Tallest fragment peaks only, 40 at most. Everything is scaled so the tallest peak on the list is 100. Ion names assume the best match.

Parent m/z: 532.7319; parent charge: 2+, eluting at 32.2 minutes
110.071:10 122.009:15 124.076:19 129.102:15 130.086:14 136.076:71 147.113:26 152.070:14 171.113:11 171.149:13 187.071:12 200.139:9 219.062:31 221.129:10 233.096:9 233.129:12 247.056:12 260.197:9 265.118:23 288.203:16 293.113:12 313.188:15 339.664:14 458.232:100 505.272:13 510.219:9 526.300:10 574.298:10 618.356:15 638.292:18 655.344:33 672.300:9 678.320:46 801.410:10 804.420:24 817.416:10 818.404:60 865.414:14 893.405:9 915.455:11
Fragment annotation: immonium H at 110.071 | a1 at 122.009 | y1-H2O at 129.102 | y1-NH3 at 130.086 | immonium Y at 136.076 | y1 at 147.113 | a2 at 219.062 | b2 at 247.056 | y2 at 260.197 | YE-CO internal at 265.118 | YE internal at 293.113 | y7++ at 458.232 | y4 at 526.300 | y5 at 655.344 | y6 at 818.404 | y7 at 915.455
Interpretation: C[+45.9877]PYEEHIK, probability 99%
Mass error: +2.4 ppm; Explained intensity: 57%; Bonds covered: 6 of 7; Protein match: Albumin (Alb, P02770); Position in protein: 58-65; Order not shown by the fragments: E5-H6

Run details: The sample originates from Rattus norvegicus. Sample conditions: strain: BXH6 recombinant inbred; material: liver; genotype: wild type. The digesting enzyme was trypsin. Instrument and fragmentation method: Orbitrap Exploris 480, HCD.